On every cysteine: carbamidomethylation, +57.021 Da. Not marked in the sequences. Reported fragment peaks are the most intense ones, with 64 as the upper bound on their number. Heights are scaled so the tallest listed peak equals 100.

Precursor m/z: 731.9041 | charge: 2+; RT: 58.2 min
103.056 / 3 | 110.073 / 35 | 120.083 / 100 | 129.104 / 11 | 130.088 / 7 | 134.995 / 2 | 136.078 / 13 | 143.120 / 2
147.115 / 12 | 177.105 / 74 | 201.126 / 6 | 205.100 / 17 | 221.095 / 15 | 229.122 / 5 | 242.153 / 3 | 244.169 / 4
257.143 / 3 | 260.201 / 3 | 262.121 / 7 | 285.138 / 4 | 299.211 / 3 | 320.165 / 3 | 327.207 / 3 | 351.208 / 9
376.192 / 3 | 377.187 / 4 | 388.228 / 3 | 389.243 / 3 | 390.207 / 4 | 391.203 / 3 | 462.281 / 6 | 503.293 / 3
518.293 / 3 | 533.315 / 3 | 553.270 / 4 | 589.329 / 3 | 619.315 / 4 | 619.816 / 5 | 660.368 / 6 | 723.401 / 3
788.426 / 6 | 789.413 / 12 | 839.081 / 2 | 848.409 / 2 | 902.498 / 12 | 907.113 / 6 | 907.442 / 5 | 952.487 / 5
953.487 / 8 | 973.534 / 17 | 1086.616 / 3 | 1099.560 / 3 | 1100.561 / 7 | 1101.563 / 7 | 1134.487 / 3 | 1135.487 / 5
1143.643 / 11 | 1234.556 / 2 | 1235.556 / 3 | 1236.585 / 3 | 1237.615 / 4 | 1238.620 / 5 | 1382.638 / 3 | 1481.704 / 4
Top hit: YGVGLAIEAAEELK
Confidence: confident
Modified residues: none | Formula: C66H107N15O22 | Share of listed intensity explained: 27% | Bonds covered: 12 of 13 | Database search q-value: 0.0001 | Neutral mass: 1461.794 Da | Order not shown by the fragments: Y1-G2
Identified fragments:
| m/z | ion |
|---|---|
| 129.10 | y1-H2O |
| 130.09 | y1-NH3 |
| 136.08 | Imm-Y |
| 147.12 | y1 |
| 221.10 | b2 |
| 242.15 | int. GLA |
| 260.20 | y2 |
| 320.17 | b3 |
| 327.21 | int. GVGL |
| 377.19 | b4 |
| 389.24 | y3 |
| 518.29 | y4 |
| 589.33 | y5 |
| 660.37 | y6 |
| 723.40 | precursor-NH3++ |
| 789.41 | y7 |
| 902.50 | y8 |
| 973.53 | y9 |
| 1086.62 | y10 |
| 1143.64 | y11 |
Further peaks fit a co-eluting peptide: GFGFIEREDGDDVFVHFSAIQSDGFK (4+, m/z 730.61): b2 205.10, b3 262.12, y3 351.21, y5 553.27, y9 952.49, y10 1099.56

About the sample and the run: Recorded for this sample: material: bacterial cells; medium: meat simulation medium; time: exponential growth phase. Proteins were cut into peptides with trypsin. Mass spectrometer: Q Exactive HF-X. Fragmentation method: HCD.